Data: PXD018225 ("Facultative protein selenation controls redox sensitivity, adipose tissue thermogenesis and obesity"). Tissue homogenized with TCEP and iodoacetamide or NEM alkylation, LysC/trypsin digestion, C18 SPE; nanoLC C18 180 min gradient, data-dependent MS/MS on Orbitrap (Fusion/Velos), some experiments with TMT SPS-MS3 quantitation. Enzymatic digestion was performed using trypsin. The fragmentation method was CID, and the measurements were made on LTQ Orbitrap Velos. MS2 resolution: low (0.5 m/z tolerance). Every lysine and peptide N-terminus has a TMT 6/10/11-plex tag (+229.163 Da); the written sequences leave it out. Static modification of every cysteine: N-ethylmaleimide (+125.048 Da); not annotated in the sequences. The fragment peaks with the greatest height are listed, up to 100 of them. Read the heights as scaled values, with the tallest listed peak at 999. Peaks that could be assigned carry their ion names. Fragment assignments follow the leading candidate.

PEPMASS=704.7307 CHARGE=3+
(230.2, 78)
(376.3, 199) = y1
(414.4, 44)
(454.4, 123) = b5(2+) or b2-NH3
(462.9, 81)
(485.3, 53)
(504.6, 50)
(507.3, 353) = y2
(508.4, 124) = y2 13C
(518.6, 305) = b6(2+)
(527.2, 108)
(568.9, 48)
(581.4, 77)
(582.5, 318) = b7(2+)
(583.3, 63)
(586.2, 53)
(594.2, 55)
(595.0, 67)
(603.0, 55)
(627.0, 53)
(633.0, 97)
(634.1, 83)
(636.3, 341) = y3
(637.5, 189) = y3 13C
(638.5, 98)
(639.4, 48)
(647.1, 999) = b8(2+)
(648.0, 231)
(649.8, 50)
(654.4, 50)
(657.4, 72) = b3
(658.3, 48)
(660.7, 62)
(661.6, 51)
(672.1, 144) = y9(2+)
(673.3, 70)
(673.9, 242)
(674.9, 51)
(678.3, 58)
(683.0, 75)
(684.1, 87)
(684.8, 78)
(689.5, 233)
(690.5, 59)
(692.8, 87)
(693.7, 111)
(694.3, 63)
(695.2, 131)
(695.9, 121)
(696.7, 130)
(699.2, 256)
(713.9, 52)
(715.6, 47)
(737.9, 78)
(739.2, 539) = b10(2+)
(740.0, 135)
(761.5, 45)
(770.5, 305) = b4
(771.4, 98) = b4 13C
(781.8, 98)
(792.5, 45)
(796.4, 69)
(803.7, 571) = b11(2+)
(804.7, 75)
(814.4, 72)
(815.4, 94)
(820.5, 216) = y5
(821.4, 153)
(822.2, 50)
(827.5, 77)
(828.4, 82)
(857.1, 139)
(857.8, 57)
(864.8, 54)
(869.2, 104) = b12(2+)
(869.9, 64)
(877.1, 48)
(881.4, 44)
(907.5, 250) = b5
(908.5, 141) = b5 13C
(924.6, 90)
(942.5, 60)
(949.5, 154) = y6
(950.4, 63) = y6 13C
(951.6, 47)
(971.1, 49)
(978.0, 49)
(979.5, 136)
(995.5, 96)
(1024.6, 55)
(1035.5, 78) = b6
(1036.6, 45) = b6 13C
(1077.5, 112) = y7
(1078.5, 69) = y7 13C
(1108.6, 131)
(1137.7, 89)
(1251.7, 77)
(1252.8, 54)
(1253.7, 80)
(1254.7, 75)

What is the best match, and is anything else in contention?
* LQWLHQQELAEMK [firm]

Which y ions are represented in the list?
y1, y2, y3, y5, y6, y7 and y9.

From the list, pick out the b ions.
b3, b4, b5, b6, b7, b8, b10, b11 and b12.

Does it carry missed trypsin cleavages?
None present.